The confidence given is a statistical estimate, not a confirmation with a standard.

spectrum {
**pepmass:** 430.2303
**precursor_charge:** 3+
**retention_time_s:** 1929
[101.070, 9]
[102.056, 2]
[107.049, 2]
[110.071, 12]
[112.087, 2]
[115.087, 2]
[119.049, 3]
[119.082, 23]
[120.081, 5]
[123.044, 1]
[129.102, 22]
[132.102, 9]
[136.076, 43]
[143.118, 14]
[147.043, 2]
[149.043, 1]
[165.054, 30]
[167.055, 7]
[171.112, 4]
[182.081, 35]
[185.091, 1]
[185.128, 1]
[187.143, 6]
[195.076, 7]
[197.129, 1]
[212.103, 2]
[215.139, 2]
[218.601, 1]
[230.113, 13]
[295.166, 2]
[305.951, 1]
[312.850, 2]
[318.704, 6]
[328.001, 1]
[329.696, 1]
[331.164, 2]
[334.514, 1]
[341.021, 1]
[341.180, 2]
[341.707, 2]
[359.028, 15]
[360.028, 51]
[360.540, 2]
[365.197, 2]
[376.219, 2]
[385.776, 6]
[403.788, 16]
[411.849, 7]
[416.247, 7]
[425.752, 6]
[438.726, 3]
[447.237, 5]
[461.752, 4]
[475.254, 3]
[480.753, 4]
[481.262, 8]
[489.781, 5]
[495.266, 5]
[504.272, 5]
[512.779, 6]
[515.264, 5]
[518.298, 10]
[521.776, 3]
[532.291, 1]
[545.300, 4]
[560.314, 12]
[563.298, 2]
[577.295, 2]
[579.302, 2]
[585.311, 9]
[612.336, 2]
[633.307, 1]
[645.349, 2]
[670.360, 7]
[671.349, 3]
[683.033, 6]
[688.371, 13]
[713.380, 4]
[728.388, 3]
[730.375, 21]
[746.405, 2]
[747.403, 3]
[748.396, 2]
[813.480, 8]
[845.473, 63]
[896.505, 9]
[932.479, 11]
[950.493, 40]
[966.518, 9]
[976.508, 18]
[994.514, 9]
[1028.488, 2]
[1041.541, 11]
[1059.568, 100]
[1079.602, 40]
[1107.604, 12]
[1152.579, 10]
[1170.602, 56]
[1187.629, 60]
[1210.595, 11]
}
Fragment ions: 101.070 = immonium Q; 110.071 = immonium H; 112.087 = immonium R-NH3; 136.076 = immonium Y; 182.081 = y1; 187.143 = internal TL-CO; 197.129 = internal TL-H2O; 212.103 = b2-H2O; 215.139 = internal TL; 230.113 = b2; 295.166 = y2; 438.726 = b7-NH3 2+; 447.237 = b7 2+; 480.753 = y7 2+; 515.264 = y4-H2O; 521.776 = y8-NH3 2+; 545.300 = b9-H2O 2+; 585.311 = y9-H2O 2+; 845.473 = y6; 966.518 = a8; 976.508 = b8-H2O; 994.514 = b8; 1059.568 = y8; 1079.602 = a9; 1107.604 = b9; 1170.602 = y9-NH3; 1187.629 = y9
Leading candidate: TQVDRRHTLY
ID confidence: near certain, 99%
Close rivals: none found
Molecular formula: C55H89N19O17
Precursor mass error: +0.5 ppm
Share of listed intensity explained: 51%
Backbone bonds with an ion: 7 of 9
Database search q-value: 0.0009
Observed mass: 1287.669 Da
Residues whose order the peaks leave open: R5-H7

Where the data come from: Species sampled: Homo sapiens. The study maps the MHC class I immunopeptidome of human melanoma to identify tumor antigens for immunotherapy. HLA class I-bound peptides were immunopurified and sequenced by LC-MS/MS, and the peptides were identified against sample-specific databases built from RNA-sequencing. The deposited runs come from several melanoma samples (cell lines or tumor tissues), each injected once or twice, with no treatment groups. Sample details: extract: MHC class I immunoprecipitated peptides. The spectra come from peptides that were not subjected to protease digestion. Acquired on orbitrap.